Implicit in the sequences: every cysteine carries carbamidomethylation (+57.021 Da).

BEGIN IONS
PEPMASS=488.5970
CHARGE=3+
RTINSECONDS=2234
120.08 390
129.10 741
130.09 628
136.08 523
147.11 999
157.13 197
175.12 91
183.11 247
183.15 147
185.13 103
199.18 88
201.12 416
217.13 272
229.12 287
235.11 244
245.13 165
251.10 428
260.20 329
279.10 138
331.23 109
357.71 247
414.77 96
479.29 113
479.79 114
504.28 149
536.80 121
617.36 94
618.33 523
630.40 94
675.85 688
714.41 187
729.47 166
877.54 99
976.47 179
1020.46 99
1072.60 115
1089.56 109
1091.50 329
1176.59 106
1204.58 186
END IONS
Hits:
#1 IDYDEVRELALK (confidence 99%)
Mass error: +1.6 ppm | Backbone bonds with an ion: 10 of 11 | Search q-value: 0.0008 | From protein: Serine hydroxymethyltransferase (glyA, L7VM08) | Species: Thermoclostridium stercorarium | Precursor neutral mass: 1462.769 Da
Matched peaks: 129.10 (y1-H2O), 130.09 (y1-NH3), 136.08 (immonium Y), 147.11 (y1), 157.13 (int. LA-CO), 185.13 (int. LA), 201.12 (a2), 229.12 (b2), 251.10 (int. DY-CO), 260.20 (y2), 279.10 (int. DY), 331.23 (y3), 414.77 (y7++), 479.29 (y8++), 479.79 (y8++ 13C), 536.80 (y9++), 618.33 (y10++), 675.85 (y11++), 729.47 (y6), 1020.46 (b8), 1072.60 (y9), 1176.59 (a10), 1204.58 (b10)

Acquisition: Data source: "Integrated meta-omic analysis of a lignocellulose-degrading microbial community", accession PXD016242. The sample: organism: SEM1b microbial consortium (Ruminiclostridium thermocellum, Coprothermobacter proteolyticus, Methanothermobacter thermautotrophicus and others); material: cells from culture; medium: spruce cellulose medium; time: 23 h. The protease used was trypsin. For these measurements the instrument was Q Exactive and fragmentation was done by HCD.